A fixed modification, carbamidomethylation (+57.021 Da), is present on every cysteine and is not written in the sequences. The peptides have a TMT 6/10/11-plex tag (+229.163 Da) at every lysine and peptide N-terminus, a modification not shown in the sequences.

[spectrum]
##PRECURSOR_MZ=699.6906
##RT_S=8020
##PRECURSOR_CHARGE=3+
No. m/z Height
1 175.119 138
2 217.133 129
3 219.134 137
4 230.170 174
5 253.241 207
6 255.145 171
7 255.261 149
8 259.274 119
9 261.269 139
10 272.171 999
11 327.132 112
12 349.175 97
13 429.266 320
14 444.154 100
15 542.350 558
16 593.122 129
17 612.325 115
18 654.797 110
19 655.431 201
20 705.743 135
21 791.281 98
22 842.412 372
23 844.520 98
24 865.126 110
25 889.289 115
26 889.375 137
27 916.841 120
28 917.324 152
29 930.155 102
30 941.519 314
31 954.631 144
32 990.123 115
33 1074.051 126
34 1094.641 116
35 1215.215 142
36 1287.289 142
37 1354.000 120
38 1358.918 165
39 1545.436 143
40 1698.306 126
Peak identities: 175.12 y1, 272.17 y2, 842.41 y7, 429.27 b2, 542.35 b3, 655.43 b4, 941.52 b8, 255.15 y2-NH3, 327.13 internal PND, 230.17 cleaved tag
Top hit: QALLGGGDAQDPFPNDPR
Posterior probability: 90%
Alternative assignments: -
Modified residues: only the fixed ones; Molecular formula: C88[13C]4H142N25[15N]O30; Precursor mass error: +0.5 ppm; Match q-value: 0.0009

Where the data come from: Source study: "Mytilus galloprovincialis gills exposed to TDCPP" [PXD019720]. Species sampled: Mytilus galloprovincialis. Experimental condition: run type: fraction series; material: gills; mixed conditions: control, solvent control (acetone) and TDCPP 10 µg/L at 7 and 28 days; extract: high pH reversed-phase peptide fraction; fraction: fraction 3. Protein cleavage by trypsin. The peptides were measured on LTQ Orbitrap Elite.